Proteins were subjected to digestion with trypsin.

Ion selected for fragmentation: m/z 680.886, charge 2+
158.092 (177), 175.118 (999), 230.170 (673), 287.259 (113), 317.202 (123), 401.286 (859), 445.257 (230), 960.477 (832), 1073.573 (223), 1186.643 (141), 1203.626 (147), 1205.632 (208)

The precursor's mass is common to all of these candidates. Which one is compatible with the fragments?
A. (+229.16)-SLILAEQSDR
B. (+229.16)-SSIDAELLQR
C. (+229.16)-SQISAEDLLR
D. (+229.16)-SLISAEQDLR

Option C, (+229.16)-SQISAEDLLR.

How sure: very strong, 99%
Fragment annotation:
| m/z | ion |
|---|---|
| 158.092 | y1-NH3+ |
| 175.118 | y1+ |
| 230.170 | whole tag |
| 317.202 | b1+ |
| 401.286 | y3+ |
| 445.257 | b2+ |
| 960.477 | b7+ |
| 1073.573 | b8+ |
| 1186.643 | b9+ |